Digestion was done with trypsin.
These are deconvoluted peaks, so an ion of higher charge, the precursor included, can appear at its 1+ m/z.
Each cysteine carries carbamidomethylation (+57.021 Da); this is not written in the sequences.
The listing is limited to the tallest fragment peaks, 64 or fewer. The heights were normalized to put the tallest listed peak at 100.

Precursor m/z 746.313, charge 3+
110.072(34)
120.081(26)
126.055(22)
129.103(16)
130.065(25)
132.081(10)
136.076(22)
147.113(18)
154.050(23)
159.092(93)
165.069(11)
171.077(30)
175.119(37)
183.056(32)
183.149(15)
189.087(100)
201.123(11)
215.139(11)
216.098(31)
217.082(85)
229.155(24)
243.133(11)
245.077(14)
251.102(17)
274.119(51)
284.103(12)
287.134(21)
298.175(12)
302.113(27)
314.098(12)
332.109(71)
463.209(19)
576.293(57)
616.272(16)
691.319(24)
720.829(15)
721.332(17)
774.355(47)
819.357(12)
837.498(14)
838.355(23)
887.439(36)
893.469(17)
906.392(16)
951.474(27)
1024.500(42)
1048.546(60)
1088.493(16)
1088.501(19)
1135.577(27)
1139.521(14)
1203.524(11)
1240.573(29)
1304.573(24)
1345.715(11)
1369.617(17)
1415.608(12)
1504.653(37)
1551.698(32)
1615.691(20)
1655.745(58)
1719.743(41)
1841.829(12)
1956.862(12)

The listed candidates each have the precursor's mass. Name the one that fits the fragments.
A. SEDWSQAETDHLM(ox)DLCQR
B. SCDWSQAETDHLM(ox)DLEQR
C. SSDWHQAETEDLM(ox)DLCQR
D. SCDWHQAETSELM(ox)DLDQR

Answer: A
Matched b and y ion counts: 12 for A, 1 for B, 5 for C and 2 for D.

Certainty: very high, 99%
Interpreted peaks:
* 175.119 = y1
* 463.209 = y3
* 576.293 = y4
* 691.319 = y5
* 838.355 = y6
* 1088.501 = y8
* 1203.524 = y9
* 1304.573 = y10
* 1504.653 = y12
* 1719.743 = y14
* 217.082 = b2
* 332.109 = b3
* 774.355 = y6-CH4SO
* 887.439 = y7-CH4SO
* 1024.500 = y8-CH4SO
* 1139.521 = y9-CH4SO
* 1240.573 = y10-CH4SO
* 1369.617 = y11-CH4SO
* 1415.608 = y11-H2O
* 1615.691 = y13-NH3
* 1655.745 = y14-CH4SO
* 1841.829 = y15-CH4SO
* 1956.862 = y16-CH4SO
* 314.098 = b3-H2O
* 189.087 = a2
* 216.098 = internal SQ
* 245.077 = internal ED
* 274.119 = internal WS
* 287.134 = internal SQA
* 302.113 = internal DW
* 110.072 = imm H
* 159.092 = imm W